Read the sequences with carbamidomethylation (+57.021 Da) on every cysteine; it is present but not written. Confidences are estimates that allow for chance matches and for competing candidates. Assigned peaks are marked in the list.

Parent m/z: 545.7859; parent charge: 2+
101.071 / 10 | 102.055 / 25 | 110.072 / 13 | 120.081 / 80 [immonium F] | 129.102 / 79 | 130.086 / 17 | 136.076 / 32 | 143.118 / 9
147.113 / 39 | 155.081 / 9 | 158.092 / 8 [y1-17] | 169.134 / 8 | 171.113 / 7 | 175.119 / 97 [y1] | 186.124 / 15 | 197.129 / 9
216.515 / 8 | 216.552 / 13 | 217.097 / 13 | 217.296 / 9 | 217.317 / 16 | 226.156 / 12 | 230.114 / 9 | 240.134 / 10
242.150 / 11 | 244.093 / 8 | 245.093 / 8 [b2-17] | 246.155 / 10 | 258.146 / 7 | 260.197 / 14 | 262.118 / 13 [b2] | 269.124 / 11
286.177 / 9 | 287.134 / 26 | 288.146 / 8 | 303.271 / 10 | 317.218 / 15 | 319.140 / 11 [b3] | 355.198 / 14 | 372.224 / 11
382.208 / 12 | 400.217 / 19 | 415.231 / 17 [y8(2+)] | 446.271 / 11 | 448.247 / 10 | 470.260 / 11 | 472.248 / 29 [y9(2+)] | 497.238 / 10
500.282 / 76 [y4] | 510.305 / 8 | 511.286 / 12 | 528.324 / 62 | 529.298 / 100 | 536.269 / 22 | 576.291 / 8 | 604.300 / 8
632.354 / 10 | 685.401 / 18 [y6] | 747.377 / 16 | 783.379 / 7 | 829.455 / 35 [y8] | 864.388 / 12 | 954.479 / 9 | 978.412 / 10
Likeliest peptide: FNGSGKPIDR
Confidence in the match: 99%
Modifications: none | Chemical formula: C47H75N15O15 | Intensity explained: 31% | Backbone bonds with an ion: 6 of 9 | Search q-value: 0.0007 | Protein's organism: Homo sapiens | Cleavage: one end was not made by the enzyme | Order not shown by the fragments: G5-K6, P7-D9

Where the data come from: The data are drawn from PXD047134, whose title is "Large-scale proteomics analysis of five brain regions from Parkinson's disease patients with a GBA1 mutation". Sample: Homo sapiens. Experimental condition: material: brain tissue; clinical group: control. The peptides result from digestion with trypsin. Fragmentation: HCD; instrument: Q Exactive HF.